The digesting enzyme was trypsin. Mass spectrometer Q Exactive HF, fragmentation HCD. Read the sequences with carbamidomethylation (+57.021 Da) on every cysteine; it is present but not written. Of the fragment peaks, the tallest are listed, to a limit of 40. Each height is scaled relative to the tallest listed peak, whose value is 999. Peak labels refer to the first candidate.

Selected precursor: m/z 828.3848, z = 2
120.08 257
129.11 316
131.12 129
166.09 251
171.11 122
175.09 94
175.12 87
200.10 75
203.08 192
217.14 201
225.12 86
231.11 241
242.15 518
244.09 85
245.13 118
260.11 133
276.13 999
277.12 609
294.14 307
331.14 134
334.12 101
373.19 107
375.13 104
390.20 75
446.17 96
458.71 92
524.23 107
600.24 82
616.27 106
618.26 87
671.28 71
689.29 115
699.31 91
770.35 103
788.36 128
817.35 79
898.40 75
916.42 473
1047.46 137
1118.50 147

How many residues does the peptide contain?
It contains 15 residues.

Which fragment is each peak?
166.09: y1, 294.14: y2, 171.11: b2, 616.27: b6, 788.36: b8, 916.42: b9, 1047.46: b10, 1118.50: b11, 276.13: y2-H2O, 277.12: y2-NH3, 390.20: y3-NH3, 699.31: b7-H2O, 770.35: b8-H2O, 898.40: b9-H2O, 331.14: int AMQ, 334.12: int MAM, 373.19: int MLQ, 375.13: int MQD, 446.17: int AMQD, 120.08: imm. F

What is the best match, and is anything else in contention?
1. VAMQDATAQMAMLQF: 99%

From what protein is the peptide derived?
Aconitate hydratase, mitochondrial (ACO2, Q99798), residues 96 to 110.

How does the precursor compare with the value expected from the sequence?
That is an error of +2.0 ppm, since the calculated m/z is 828.3831.

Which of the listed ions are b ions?
b2, b6, b8, b9, b10 and b11.

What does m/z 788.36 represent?
m/z 788.36 is labelled b8, which refers to the first 8 residues (VAMQDATA), charge 1+.